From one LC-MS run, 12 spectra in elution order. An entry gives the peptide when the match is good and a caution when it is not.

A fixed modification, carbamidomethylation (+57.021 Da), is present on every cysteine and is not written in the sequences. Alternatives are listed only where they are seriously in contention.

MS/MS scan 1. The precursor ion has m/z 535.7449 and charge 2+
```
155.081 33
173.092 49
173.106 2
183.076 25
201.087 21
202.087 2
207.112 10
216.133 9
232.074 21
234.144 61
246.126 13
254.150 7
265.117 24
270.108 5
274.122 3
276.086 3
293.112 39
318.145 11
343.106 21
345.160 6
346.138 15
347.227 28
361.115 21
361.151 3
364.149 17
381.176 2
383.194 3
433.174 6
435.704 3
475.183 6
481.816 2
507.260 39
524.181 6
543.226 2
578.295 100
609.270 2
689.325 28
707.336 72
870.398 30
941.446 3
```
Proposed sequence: EAYEACISK
Assignment confidence: 99%
Close rivals: n/a
Theoretical neutral mass: 1069.4750 Da
Backbone bonds with an ion: 7 of 8
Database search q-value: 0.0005
Precursor neutral mass: 1069.475 Da
Residues the ladder does not order: S8-K9
Fragment ions: {"578.295": "y5", "707.336": "y6", "234.144": "y2", "173.092": "a2", "507.260": "y4", "293.112": "internal YE", "870.398": "y7", "347.227": "y3", "689.325": "y6-H2O", "183.076": "b2-H2O", "265.117": "internal YE-CO", "361.115": "internal EAC", "343.106": "internal EAC-H2O", "232.074": "internal AC", "201.087": "b2", "364.149": "b3", "346.138": "b3-H2O", "246.126": "internal CI-CO", "216.133": "y2-H2O", "475.183": "b4-H2O", "524.181": "internal YEAC", "345.160": "internal ACI", "361.151": "internal CIS", "941.446": "y8", "274.122": "internal CI", "435.704": "y7²⁺"}

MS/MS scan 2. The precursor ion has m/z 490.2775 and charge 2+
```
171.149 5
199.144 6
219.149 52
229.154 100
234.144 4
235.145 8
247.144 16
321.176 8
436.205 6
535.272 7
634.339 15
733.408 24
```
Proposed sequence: FVVVVDSSK
Assignment confidence: 99%
Close rivals: n/a
Theoretical neutral mass: 978.5386 Da
Backbone bonds with an ion: 6 of 8
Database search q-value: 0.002
Precursor neutral mass: 978.540 Da
Residues the ladder does not order: F1-V2, S8-K9
Fragment ions: {"219.149": "a2", "733.408": "y7", "247.144": "b2", "634.339": "y6", "321.176": "y3", "535.272": "y5", "199.144": "internal VV", "436.205": "y4", "171.149": "internal VV-CO", "234.144": "y2"}

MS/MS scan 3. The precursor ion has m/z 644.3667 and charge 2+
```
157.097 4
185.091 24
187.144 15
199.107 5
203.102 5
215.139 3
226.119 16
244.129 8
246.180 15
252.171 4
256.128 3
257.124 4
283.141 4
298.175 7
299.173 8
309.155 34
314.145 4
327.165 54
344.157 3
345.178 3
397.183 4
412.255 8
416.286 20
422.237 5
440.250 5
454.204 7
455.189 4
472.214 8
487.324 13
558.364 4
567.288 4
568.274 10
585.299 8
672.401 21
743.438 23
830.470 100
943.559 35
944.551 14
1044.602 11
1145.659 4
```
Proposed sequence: AATTISANAAGIVK
Assignment confidence: 99%
Close rivals: n/a
Theoretical neutral mass: 1286.7194 Da
Backbone bonds with an ion: 10 of 13
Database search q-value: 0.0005
Precursor neutral mass: 1286.719 Da
Residues the ladder does not order: G11-I12, V13-K14
Fragment ions: {"830.470": "y9", "327.165": "b4-H2O", "943.559": "y10", "185.091": "internal TT-H2O", "743.438": "y8", "672.401": "y7", "416.286": "y4", "226.119": "b3-H2O", "246.180": "y2", "187.144": "internal TI-CO", "487.324": "y5", "1044.602": "y11", "244.129": "b3", "203.102": "internal TT", "440.250": "b5-H2O", "257.124": "internal ANA", "314.145": "internal NAAG", "558.364": "y6", "1145.659": "y12", "215.139": "internal TI", "344.157": "internal SANA", "345.178": "b4"}

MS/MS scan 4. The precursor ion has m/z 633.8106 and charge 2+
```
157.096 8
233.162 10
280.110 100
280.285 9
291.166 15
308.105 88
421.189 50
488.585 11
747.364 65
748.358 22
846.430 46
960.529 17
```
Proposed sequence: CFIVGADNVGSK
Assignment confidence: 90%
Close rivals: n/a
Theoretical neutral mass: 1265.6074 Da
Backbone bonds with an ion: 4 of 11
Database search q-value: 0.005
Precursor neutral mass: 1265.607 Da
Residues the ladder does not order: C1-F2, G5-V9, G10-K12
Fragment ions: {"280.110": "a2", "308.105": "b2", "747.364": "y8", "421.189": "b3", "846.430": "y9", "291.166": "y3", "157.096": "internal VG"}

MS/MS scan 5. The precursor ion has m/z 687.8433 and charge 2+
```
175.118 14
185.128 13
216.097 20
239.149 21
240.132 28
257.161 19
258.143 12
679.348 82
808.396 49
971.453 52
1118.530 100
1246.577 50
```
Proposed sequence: KQFYEGFVNSR
Assignment confidence: 99%
Close rivals: n/a
Theoretical neutral mass: 1373.6728 Da
Backbone bonds with an ion: 6 of 10
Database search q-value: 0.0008
Precursor neutral mass: 1373.672 Da
Residues the ladder does not order: G6-S10
Fragment ions: {"1118.530": "y9", "679.348": "y6", "971.453": "y8", "1246.577": "y10", "808.396": "y7", "240.132": "b2-NH3", "239.149": "b2-H2O", "257.161": "b2", "175.118": "y1"}

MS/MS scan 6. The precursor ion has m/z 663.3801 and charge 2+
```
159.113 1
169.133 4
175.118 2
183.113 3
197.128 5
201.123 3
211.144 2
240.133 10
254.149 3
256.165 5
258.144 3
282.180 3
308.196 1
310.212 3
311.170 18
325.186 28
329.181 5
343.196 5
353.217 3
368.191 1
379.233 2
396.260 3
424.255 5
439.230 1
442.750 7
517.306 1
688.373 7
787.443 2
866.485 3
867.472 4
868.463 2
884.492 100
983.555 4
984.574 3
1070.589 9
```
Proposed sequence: AAISVPVGNATLGR
Assignment confidence: 99%
Close rivals: n/a
Theoretical neutral mass: 1324.7463 Da
Backbone bonds with an ion: 7 of 13
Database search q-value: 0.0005
Precursor neutral mass: 1324.746 Da
Residues the ladder does not order: A1-I3, G8-N9, A10-G13
Fragment ions: {"884.492": "y9", "325.186": "b4-H2O", "1070.589": "y11", "688.373": "y7", "442.750": "y9²⁺", "343.196": "b4", "256.165": "b3", "197.128": "internal VP", "424.255": "b5-H2O", "867.472": "y9-NH3", "169.133": "internal VP-CO", "983.555": "y10", "254.149": "internal PVG", "866.485": "y9-H2O", "183.113": "internal IS-H2O", "201.123": "internal IS", "353.217": "internal VPVG", "787.443": "y8", "175.118": "y1", "439.230": "internal PVGNA", "368.191": "internal PVGN", "517.306": "y5"}

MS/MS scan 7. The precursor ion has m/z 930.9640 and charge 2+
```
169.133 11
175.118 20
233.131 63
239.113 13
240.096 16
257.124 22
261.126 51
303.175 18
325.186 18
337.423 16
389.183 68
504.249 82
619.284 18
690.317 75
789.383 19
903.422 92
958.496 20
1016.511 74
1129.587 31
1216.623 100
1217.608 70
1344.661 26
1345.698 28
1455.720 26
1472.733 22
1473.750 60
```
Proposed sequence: M(ox)IQQQSLLNVADNSGAR
Assignment confidence: 50%
Close rivals: M(ox)IQQQSILNVADNSGAR [50%]
The sequence fits with Ile and with Leu.
Precursor neutral mass: 1859.913 Da
Fragment ions for the first candidate: {"1216.623": "y12", "903.422": "y9", "504.249": "y5", "690.317": "y7", "1016.511": "y10", "389.183": "b3", "233.131": "a2", "261.126": "b2", "1129.587": "y11", "1455.720": "y14-NH3", "1344.661": "y13", "1472.733": "y14", "257.124": "internal QQ", "175.118": "y1", "958.496": "b8", "789.383": "y8", "325.186": "b3-CH4SO", "303.175": "y3", "619.284": "y6"}

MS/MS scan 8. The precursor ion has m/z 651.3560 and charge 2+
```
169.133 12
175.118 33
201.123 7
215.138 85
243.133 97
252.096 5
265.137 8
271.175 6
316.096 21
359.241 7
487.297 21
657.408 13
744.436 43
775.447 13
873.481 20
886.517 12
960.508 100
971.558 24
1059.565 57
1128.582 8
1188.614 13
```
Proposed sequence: IEVSESGIQALR
Assignment confidence: 99%
Close rivals: n/a
Theoretical neutral mass: 1300.6987 Da
Backbone bonds with an ion: 9 of 11
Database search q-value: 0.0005
Precursor neutral mass: 1300.697 Da
Residues the ladder does not order: G7-I8, A10-L11
Fragment ions: {"960.508": "y9", "243.133": "b2", "215.138": "a2", "1059.565": "y10", "744.436": "y7", "175.118": "y1", "487.297": "y4", "873.481": "y8", "1188.614": "y11", "657.408": "y6", "359.241": "y3", "271.175": "y2-NH3"}

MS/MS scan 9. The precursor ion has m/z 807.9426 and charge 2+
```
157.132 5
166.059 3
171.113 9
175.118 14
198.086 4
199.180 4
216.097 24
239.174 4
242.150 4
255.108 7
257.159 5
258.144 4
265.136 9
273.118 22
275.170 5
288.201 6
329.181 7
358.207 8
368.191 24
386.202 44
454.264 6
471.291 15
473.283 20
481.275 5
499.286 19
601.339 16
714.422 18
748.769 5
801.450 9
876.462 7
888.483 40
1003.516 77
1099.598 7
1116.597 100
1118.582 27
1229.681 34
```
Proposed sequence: IGSQIIDSSLQGQLR
Assignment confidence: 99%
Close rivals: n/a
Theoretical neutral mass: 1613.8737 Da
Backbone bonds with an ion: 12 of 14
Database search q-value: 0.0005
Precursor neutral mass: 1613.871 Da
Residues the ladder does not order: I1-G2, G12-Q13
Fragment ions: {"1116.597": "y10", "1003.516": "y9", "386.202": "b4", "888.483": "y8", "1229.681": "y11", "216.097": "internal SQ", "368.191": "b4-H2O", "273.118": "internal GSQ", "473.283": "y4", "499.286": "b5", "714.422": "y6", "601.339": "y5", "471.291": "a5", "175.118": "y1", "171.113": "b2", "801.450": "y7", "358.207": "a4", "255.108": "internal GSQ-H2O", "329.181": "internal SQI", "288.201": "y2", "481.275": "b5-H2O", "198.086": "internal SQ-H2O", "242.150": "internal QI", "258.144": "b3"}

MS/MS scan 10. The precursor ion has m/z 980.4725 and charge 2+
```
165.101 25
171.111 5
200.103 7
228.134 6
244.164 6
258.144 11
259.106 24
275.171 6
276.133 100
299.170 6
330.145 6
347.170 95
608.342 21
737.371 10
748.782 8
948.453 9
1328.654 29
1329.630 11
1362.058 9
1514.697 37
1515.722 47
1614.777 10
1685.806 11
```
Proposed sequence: FQAVGEGYNSGLESFVQK
Assignment confidence: 90%
Close rivals: n/a
Theoretical neutral mass: 1958.9374 Da
Backbone bonds with an ion: 7 of 17
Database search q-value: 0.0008
Precursor neutral mass: 1958.930 Da
Residues the ladder does not order: F1-Q2, G5-E6, G7-L12, S14-V16, Q17-K18
Fragment ions: {"276.133": "b2", "347.170": "b3", "1514.697": "y14", "1328.654": "y12", "259.106": "b2-NH3", "608.342": "y5", "1685.806": "b16", "258.144": "y2-NH3", "737.371": "y6", "200.103": "internal QA", "275.171": "y2", "330.145": "b3-NH3", "299.170": "internal QAV", "228.134": "internal VQ", "171.111": "internal AV"}

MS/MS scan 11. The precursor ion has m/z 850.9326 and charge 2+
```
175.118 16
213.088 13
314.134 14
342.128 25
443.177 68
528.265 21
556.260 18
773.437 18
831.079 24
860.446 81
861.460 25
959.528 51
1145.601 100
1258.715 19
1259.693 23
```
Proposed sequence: TPDEIWVSGGSGNLLR
Assignment confidence: 90%
Close rivals: n/a
Theoretical neutral mass: 1699.8529 Da
Backbone bonds with an ion: 7 of 15
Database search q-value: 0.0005
Precursor neutral mass: 1699.851 Da
Residues the ladder does not order: T1-D3, G9-L15
Fragment ions: {"1145.601": "y11", "860.446": "y9", "443.177": "b4", "959.528": "y10", "342.128": "internal PDE", "528.265": "a5", "556.260": "b5", "773.437": "y8", "175.118": "y1", "314.134": "b3", "213.088": "internal PD"}

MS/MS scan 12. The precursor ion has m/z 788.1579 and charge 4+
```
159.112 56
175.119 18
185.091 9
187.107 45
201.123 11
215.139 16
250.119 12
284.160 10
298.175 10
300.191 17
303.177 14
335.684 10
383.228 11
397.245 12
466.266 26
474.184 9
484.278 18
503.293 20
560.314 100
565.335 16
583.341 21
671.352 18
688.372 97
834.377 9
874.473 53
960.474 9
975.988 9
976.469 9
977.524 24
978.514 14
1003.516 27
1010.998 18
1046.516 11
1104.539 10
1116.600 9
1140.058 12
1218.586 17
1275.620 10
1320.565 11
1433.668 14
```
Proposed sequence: SVITTVVTAADAAGRFPSSSDLESVQGSIQR
Assignment confidence: 90%
Close rivals: n/a
Theoretical neutral mass: 3148.6000 Da
Backbone bonds with an ion: 12 of 30
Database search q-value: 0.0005
Precursor neutral mass: 3148.602 Da
Residues the ladder does not order: S1-V2, T4-D11, A13-D21, S24-V25, S28-I29
Fragment ions: {"560.314": "y5", "688.372": "y6", "159.112": "a2", "874.473": "y8", "187.107": "b2", "1003.516": "y9", "583.341": "b6-H2O", "503.293": "y4", "484.278": "b5-H2O", "1010.998": "y19²⁺", "671.352": "y6-NH3", "175.119": "y1", "300.191": "b3", "215.139": "internal IT", "303.177": "y2", "1046.516": "y20²⁺", "201.123": "internal TV", "383.228": "b4-H2O", "335.684": "y6-H2O²⁺", "1116.600": "y10", "185.091": "internal PS", "474.184": "internal PSSSD"}

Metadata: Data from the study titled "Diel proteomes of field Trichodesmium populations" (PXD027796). Hand-picked colonies rinsed in filtered seawater, collected on 0.2 µm filters and flash frozen; SDS protein extraction, tube-gel trypsin digestion; 4 h C18 nanoLC gradient on a Q Exactive HF, MS1 m/z 380-1280, data-dependent acquisition. Protease: trypsin. Instrument for these spectra: Q Exactive HF.